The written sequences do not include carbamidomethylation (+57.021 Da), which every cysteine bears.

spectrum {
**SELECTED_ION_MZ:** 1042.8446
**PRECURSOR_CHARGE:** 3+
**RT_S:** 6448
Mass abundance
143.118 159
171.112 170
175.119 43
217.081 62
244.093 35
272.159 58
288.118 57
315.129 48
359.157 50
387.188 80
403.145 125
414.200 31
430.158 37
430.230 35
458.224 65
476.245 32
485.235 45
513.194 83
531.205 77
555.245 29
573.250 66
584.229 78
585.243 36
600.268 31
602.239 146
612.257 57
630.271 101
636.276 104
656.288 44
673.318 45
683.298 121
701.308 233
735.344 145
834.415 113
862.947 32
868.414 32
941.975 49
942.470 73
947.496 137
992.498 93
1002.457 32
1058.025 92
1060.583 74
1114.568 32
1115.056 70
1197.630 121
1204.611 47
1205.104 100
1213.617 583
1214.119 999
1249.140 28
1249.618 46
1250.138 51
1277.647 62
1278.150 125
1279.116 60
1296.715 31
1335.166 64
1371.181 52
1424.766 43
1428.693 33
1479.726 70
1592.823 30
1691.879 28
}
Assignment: AVTDADGAPTLMTGTGQDQVHLLVVCTAER - 99%
Theoretical neutral mass: 3125.5121 Da; Intensity explained: 80%; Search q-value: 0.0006; Precursor neutral mass: 3125.512 Da; Stretches of unproven order: A1-V2, P9-T10, G14-T15, G16-D18, T27-E29
Peak labels: a2 143.118 | b2 171.112 | y1 175.119 | internal-TD 217.081 | internal-QD 244.093 | b3 272.159 | internal-TDA 288.118 | internal-ADGA 315.129 | b4 387.188 | internal-TDAD 403.145 | a5 430.230 | b5 458.224 | y4 476.245 | b6-H2O 555.245 | b6 573.250 | b7-H2O 612.257 | b7 630.271 | y5 636.276 | a8 673.318 | b8-H2O 683.298 | b8 701.308 | y6 735.344 | y7 834.415 | y15++ 862.947 | y17++ 941.975 | y17++ isotope 942.470 | y8 947.496 | y18++ 992.498 | y19++ 1058.025 | y9 1060.583 | y20++ 1114.568 | y10 1197.630 | y22-H2O++ 1204.611 | y22-NH3++ 1205.104 | y22++ 1213.617 | y22++ isotope 1214.119 | y23++ 1249.140 | y24++ 1277.647 | y24++ isotope 1278.150 | y11 1296.715 | y25++ 1335.166 | y12 1424.766

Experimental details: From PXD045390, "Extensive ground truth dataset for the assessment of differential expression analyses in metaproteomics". The peptides come from proteins digested with trypsin. Spectra were acquired by HCD fragmentation; the instrument was Orbitrap Exploris 480.